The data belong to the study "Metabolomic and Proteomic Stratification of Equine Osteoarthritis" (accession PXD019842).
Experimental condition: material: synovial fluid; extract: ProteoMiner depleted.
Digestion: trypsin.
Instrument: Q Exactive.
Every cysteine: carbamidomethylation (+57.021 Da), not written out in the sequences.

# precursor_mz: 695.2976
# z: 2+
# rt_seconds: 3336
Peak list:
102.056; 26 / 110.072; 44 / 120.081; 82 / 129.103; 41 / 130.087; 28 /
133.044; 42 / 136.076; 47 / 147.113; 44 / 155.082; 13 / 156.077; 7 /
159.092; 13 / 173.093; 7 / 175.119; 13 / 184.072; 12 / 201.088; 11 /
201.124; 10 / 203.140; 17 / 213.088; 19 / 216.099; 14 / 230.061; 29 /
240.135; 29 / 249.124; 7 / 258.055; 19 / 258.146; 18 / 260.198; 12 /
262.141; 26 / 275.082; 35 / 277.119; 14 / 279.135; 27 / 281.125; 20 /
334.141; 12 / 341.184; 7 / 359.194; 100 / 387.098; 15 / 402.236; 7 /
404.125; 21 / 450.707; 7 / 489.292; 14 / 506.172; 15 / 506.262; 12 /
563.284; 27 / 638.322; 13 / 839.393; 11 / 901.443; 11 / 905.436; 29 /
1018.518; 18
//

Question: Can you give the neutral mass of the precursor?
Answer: Mass (neutral) 1388.581 Da, computed as (m/z − 1.00728) × 2.

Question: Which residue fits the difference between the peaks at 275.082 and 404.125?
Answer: The gap amounts to 129.043; the matching residue is glutamate (E) at residue mass 129.043.

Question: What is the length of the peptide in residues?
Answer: 11 residues in total.

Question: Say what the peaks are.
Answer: immonium E 102.056 | immonium F 120.081 | y1-H2O+ 129.103 | y1-NH3+ 130.087 | a1+ 133.044 | y1+ 147.113 | int(PD) 213.088 | int(EF-CO) 249.124 | b2-NH3+ 258.055 | y2+ 262.141 | b2+ 275.082 | int(EF) 277.119 | int(FEG) 334.141 | y3-H2O+ 341.184 | y3+ 359.194 | b3-NH3+ 387.098 | b3+ 404.125 | y4+ 506.262 | y5+ 563.284 | y7+ 839.393

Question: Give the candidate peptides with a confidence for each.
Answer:
1) CNEFFEGFPDK (confidence 99%)